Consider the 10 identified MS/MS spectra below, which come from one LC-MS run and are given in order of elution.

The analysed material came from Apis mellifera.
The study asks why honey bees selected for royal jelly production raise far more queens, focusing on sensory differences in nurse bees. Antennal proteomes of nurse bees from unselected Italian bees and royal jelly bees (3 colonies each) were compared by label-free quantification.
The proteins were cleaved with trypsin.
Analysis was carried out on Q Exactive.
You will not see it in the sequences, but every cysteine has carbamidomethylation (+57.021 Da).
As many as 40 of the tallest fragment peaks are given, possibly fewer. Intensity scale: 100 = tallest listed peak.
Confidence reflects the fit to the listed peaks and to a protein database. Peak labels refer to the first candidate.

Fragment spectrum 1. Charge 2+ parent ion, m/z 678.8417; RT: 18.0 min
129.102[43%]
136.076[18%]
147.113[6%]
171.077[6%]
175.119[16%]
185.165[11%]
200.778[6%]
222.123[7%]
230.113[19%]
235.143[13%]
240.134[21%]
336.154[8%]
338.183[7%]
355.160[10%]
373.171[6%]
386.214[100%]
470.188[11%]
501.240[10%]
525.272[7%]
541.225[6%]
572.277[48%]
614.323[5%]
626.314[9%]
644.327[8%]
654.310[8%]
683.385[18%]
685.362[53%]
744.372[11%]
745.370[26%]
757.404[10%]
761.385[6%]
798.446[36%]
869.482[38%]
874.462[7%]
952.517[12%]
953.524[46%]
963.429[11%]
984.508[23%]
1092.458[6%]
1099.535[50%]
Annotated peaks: 175.119 (y1 +R), 386.214 (y4 +GPG), 501.240 (y5 +D), 572.277 (y6 +A), 685.362 (y7 +I), 798.446 (y8 +L), 869.482 (y9 +A), 984.508 (y10 +D), 1099.535 (y11 +D), 614.323 (y12++ +K), 373.171 (b3 +EKD), 240.134 (b2-H2O), 355.160 (b3-H2O), 470.188 (b4-H2O), 541.225 (b5-H2O), 654.310 (b6-H2O)
Matches:
- EKDDALIADGPGR	0.99
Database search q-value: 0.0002
Order taken from the database: G10-G12

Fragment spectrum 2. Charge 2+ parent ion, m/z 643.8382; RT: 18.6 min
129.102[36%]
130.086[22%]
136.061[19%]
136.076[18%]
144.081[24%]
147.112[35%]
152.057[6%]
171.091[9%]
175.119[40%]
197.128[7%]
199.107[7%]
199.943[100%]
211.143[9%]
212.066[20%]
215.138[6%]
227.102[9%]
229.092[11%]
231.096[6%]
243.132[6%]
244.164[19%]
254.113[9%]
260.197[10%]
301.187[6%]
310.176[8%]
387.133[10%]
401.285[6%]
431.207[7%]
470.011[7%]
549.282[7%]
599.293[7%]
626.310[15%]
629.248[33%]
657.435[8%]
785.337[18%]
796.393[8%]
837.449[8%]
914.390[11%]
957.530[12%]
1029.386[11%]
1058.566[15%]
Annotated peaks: 147.112 (y1 +K), 260.197 (y2 +L), 657.435 (y6), 957.530 (y10), 1058.566 (y11 +T), 229.092 (b2 +NN), 129.102 (y1-H2O), 130.086 (y1-NH3), 212.066 (b2-NH3)
Matches:
- NNTGGGEGIQVLK	0.90
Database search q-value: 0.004
Source protein: Phosphatidylinositol transfer protein alpha isoform (552183, A0A7M7RA53)
Residues: 31-43
Order taken from the database: G4-E7, G8-V11

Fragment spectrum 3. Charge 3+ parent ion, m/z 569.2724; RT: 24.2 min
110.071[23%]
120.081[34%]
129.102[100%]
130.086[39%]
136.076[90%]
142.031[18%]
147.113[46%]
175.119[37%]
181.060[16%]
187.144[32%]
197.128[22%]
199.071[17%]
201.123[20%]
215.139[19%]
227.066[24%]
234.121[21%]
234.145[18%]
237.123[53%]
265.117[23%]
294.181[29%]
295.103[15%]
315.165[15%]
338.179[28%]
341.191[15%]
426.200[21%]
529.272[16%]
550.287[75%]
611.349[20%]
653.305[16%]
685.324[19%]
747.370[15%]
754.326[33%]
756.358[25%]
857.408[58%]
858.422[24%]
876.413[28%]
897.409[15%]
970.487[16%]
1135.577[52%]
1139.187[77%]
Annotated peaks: 147.113 (y1 +K), 341.191 (y3 +HG), 685.324 (y6 +TNE), 756.358 (y7 +A), 857.408 (y8 +T), 970.487 (y9 +I), 129.102 (y1-H2O), 130.086 (y1-NH3), 227.066 (b2-H2O), 110.071 (imm. H), 136.076 (imm. Y)
Matches:
- EDGGIYTITATNEHGK	0.90
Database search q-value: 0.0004
Source protein: non-specific serine/threonine protein kinase (LOC409821, A0A7M7KXL5)
Residues: 6853-6868
Order taken from the database: E1-T7, T11-E13, H14-G15

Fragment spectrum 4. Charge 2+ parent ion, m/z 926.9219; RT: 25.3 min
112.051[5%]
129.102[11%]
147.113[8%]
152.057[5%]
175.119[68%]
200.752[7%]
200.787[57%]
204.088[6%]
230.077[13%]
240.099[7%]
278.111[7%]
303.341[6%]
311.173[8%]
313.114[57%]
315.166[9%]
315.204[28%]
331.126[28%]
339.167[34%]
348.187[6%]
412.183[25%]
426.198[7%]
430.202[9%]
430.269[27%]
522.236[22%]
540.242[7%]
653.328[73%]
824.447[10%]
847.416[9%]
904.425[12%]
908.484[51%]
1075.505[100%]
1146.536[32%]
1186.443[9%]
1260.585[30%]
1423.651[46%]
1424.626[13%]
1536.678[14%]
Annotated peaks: 147.113 (y1 +K), 430.269 (y4 +PVS), 847.416 (y8), 1075.505 (y10 +PM), 1146.536 (y11 +A), 1260.585 (y12 +N), 1423.651 (y13 +Y), 230.077 (b2 +DN), 331.126 (b3 +T), 129.102 (y1-H2O), 315.204 (y3-H2O), 313.114 (b3-H2O), 412.183 (b4-H2O), 278.111 (internal YN), 315.166 (internal NTV)
Matches:
- DNTVYNAPMQDSSPVSK	0.99
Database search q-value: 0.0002
Source protein: Integrin alpha-PS1 isoform X1 (LOC552742, A0A7M7RDN6)
Residues: 235-251
Order taken from the database: D1-N2, P8-M9, Q10-S13, P14-S16

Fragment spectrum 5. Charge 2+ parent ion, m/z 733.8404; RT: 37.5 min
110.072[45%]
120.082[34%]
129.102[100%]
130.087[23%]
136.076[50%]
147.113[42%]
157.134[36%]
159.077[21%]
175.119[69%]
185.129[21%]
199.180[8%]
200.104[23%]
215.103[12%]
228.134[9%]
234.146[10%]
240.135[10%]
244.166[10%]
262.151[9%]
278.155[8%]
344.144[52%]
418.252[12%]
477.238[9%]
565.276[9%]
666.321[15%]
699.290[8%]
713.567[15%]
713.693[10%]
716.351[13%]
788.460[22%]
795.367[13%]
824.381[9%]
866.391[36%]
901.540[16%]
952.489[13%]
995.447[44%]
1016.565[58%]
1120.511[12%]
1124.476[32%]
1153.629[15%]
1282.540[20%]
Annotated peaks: 175.119 (y1 +R), 262.151 (y2 +S), 666.321 (y5 +QEF), 795.367 (y6 +E), 866.391 (y7 +A), 995.447 (y8 +E), 1124.476 (y9 +E), 1282.540 (y11 +SA), 185.129 (b2 +AL), 157.134 (a2), 244.166 (a3), 120.082 (imm. F)
Matches:
- ALSAEEAEQEFSR	0.99
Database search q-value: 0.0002
Source protein: Transcription initiation factor IIF subunit alpha (LOC727088, A0A7M7MKX9)
Residues: 159-171
Order taken from the database: A1-L2, S3-A4, Q9-F11

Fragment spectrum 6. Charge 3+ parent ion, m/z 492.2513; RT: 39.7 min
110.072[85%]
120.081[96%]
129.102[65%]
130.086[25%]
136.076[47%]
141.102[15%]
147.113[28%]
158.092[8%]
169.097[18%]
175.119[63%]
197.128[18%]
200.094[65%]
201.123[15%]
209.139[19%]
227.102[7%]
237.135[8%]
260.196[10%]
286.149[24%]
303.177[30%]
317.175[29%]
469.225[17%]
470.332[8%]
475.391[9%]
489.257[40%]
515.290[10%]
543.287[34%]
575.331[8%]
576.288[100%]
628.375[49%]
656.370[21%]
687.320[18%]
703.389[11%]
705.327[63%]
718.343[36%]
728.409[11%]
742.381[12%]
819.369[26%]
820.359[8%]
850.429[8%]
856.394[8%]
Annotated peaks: 175.119 (y1 +R), 303.177 (y2 +Q), 489.257 (y3 +W), 576.288 (y4 +S), 705.327 (y5 +E), 819.369 (y6 +N), 543.287 (b4), 656.370 (b5 +L), 158.092 (y1-NH3), 286.149 (y2-NH3), 687.320 (y5-H2O), 515.290 (a4), 628.375 (a5)
Matches:
- RKEELNESWQR	0.99
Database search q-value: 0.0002
Source protein: Spectrin alpha chain isoform X1 (551291, A0A7M7IGA1)
Residues: 232-242
Order taken from the database: R1-E4

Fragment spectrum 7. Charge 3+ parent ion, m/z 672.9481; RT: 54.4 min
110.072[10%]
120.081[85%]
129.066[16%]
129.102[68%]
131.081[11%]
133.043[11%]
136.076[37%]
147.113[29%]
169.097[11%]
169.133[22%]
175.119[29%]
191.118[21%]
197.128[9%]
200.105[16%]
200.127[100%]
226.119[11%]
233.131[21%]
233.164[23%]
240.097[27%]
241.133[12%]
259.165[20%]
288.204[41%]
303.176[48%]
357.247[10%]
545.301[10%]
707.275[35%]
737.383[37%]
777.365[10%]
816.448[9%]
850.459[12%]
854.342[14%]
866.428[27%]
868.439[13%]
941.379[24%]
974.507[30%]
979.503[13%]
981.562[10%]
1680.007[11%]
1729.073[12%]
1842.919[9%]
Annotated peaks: 175.119 (y1 +R), 303.176 (y2 +Q), 707.275 (y5 +CED), 854.342 (y6 +F), 941.379 (y7 +S), 131.081 (a2), 120.081 (imm. F), 133.043 (imm. C(cam))
Matches:
- SALDAIEESCSFCEDQR	0.90
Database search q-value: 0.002
Source protein: N(4)-(beta-N-acetylglucosaminyl)-L-asparaginase (LOC411392, A0A7M7MM38)
Residues: 55-71
Order taken from the database: S1-C10, C13-D15

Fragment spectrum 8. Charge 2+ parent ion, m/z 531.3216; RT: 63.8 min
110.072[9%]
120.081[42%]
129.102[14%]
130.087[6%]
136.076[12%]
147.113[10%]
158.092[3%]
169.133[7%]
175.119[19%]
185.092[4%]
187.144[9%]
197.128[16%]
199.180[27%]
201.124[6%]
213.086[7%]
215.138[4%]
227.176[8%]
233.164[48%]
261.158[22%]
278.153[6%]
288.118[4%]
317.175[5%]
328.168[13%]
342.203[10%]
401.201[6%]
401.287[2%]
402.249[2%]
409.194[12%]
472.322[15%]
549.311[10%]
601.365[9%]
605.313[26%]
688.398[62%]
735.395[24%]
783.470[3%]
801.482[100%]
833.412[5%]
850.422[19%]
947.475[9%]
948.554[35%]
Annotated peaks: 175.119 (y1 +R), 401.287 (y3 +LL), 472.322 (y4 +A), 601.365 (y5 +E), 688.398 (y6 +S), 801.482 (y7 +L), 948.554 (y8 +F), 261.158 (b2 +IF), 158.092 (y1-NH3), 783.470 (y7-H2O), 233.164 (a2), 199.180 (internal LL-CO), 201.124 (internal LS), 227.176 (internal LL), 288.118 (internal SEA), 401.201 (internal LSEA), 120.081 (imm. F)
Matches:
- IFLSEALLR	0.99
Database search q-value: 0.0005
Source protein: Bifunctional coenzyme A synthase (LOC552104, A0A7M7MKV8)
Residues: 199-207
Order taken from the database: none

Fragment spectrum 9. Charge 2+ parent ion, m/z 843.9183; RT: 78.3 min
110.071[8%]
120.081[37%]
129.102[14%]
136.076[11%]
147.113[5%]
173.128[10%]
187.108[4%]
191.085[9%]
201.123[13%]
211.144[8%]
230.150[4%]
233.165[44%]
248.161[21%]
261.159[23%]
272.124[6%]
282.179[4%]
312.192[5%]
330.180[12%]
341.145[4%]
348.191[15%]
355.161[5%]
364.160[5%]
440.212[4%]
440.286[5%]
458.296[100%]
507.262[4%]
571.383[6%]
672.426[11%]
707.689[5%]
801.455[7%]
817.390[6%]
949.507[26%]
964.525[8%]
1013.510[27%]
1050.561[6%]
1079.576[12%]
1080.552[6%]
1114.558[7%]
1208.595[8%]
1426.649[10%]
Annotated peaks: 147.113 (y1 +K), 248.161 (y2 +T), 458.296 (y4 +PL), 571.383 (y5 +L), 672.426 (y6 +T), 964.525 (y8 +YE), 1079.576 (y9 +D), 1208.595 (y10 +E), 1426.649 (y12 +SM), 261.159 (b2 +LF), 348.191 (b3 +S), 129.102 (y1-H2O), 230.150 (y2-H2O), 440.286 (y4-H2O), 330.180 (b3-H2O), 233.165 (a2), 211.144 (internal LP), 312.192 (internal TLP), 120.081 (imm. F), 136.076 (imm. Y)
Matches:
- LFSMEDYETLPLTK	0.99
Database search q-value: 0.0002
Source protein: 5-formyltetrahydrofolate cyclo-ligase (100577699, A0A7M7GAN9)
Residues: 91-104
Order taken from the database: L1-F2, Y7-E8, P11-L12

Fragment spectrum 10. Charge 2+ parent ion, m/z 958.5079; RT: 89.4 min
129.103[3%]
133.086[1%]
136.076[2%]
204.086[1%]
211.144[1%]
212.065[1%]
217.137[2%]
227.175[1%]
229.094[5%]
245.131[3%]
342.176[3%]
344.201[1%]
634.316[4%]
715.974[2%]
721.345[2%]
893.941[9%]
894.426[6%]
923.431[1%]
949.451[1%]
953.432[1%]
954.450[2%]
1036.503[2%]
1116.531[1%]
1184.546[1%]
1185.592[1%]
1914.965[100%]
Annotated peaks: 634.316 (y5), 721.345 (y6 +S), 923.431 (y8 +MA), 1036.503 (y9 +L), 229.094 (b2 +NN), 342.176 (b3 +L), 129.103 (y1-H2O), 212.065 (b2-NH3)
Matches:
- NNLPLSLQLMASPFNEK	0.90
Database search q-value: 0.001
Source protein: Glutamyl-tRNA(Gln) amidotransferase subunit A, mitochondrial (413878, A0A7M7R8S0)
Residues: 475-491
Order taken from the database: P4-Q8, M10-A11, P13-K17